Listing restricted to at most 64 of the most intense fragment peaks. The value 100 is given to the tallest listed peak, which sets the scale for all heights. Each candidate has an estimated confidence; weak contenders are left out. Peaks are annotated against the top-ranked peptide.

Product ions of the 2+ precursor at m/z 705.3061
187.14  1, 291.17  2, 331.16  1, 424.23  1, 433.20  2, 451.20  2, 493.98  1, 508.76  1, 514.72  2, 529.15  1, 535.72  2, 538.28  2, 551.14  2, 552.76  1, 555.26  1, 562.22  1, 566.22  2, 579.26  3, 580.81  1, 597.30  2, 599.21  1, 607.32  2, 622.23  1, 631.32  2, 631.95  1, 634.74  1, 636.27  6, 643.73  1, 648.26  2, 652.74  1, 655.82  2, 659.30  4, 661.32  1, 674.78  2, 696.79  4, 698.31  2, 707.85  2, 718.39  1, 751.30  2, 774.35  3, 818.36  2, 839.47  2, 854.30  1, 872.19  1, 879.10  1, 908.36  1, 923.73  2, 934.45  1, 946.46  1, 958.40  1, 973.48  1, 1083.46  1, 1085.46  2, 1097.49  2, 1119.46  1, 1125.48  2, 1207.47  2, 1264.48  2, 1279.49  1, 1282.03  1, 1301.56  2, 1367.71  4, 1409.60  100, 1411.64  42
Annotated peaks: y3 291.17 | y4 451.20 | y5 579.26 | y6 636.27 | y7 751.30 | b5 659.30 | b6 774.35 | b9 1119.46 | y5-NH3 562.22 | a5 631.32 | precursor-NH3^2+ 696.79
Peptide: RC(cam)VGWN(deam)GQC(cam)SGK
Estimated probability: 0.65
Measured neutral mass: 1408.598 Da

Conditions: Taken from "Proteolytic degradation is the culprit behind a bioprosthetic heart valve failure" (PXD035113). Taxon: Homo sapiens. Protease for the digest: trypsin. The data come from maXis.